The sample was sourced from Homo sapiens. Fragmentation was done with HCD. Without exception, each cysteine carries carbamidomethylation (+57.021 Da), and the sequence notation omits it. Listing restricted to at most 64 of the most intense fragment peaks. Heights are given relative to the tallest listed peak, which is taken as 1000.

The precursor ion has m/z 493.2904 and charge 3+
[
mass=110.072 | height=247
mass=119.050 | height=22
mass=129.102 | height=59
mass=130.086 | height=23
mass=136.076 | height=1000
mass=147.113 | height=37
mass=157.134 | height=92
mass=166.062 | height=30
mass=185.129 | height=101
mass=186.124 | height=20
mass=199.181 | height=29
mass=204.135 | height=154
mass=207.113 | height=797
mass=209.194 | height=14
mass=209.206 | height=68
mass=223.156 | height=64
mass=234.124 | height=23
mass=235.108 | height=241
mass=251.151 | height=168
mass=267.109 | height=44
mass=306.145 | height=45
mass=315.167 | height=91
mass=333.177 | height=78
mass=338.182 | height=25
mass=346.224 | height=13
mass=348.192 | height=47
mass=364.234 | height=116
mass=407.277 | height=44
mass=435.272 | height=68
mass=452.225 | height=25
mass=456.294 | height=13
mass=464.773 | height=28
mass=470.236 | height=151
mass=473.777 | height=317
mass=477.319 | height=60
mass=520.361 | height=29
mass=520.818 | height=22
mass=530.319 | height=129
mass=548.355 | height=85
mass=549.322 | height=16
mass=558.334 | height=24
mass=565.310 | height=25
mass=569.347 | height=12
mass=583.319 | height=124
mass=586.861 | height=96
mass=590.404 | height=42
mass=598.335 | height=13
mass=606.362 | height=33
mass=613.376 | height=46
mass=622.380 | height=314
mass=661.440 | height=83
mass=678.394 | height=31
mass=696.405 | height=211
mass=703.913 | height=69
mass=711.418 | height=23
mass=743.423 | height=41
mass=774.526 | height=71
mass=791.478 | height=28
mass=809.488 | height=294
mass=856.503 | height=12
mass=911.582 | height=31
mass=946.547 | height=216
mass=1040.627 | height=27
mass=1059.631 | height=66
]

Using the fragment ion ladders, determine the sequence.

Charge 3+ and m/z 493.2904 put the neutral mass of the precursor at 1476.849 Da.

Here is the y series, read from the C-terminus and starting from water plus a proton (19.018):
y1 147.113: +128.095 = K
y2 204.135: +57.022 = G
y3 333.177: +129.042 = E
y4 470.236: +137.059 = H
y5 583.319: +113.083 = L/I
y6 696.405: +113.086 = L/I
y7 809.488: +113.083 = L/I
y8 946.547: +137.059 = H
y9 1059.631: +113.084 = L/I
The whole peptide (MH+) lies 418.23 above the last y ion, matching a gap (residues unknown)

b ladder, starting at 1.007 for a proton, read from the N-terminus:
b2 235.108: +234.101 = a gap that fits A + Y, or F + S, or H + P (order open)
b3 306.145: +71.037 = A

Across the two ladders, b 306.145 to the complement of y 1059.631: 113.09 = L/I

Partial sequence: [gap 234.101]ALLHLLLHEGK. Any L could be I.

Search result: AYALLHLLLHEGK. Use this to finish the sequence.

234.101: AY, 234.100 by calculation
The peptide's calculated mass is 1476.845 Da.

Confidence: confident
Interpreted peaks: 147.113 y1, 204.135 y2, 333.177 y3, 470.236 y4, 583.319 y5, 696.405 y6, 809.488 y7, 946.547 y8, 473.777 y8^2, 1059.631 y9, 530.319 y9^2, 586.861 y10^2, 622.380 y11^2, 703.913 y12^2, 235.108 b2, 306.145 b3, 129.102 y1-H2O, 130.086 y1-NH3, 186.124 y2-H2O, 315.167 y3-H2O, 452.225 y4-H2O, 565.310 y5-H2O, 678.394 y6-H2O, 791.478 y7-H2O, 464.773 y8-H2O^2, 613.376 y11-H2O^2, 207.113 a2, 157.134 internal AL-CO, 185.129 internal AL, 223.156 internal LH-CO, 251.151 internal LH, 267.109 internal HE, 348.192 internal YAL, 364.234 internal LLH, 435.272 internal ALLH, 477.319 internal LLHL, 110.072 imm(H), 136.076 imm(Y)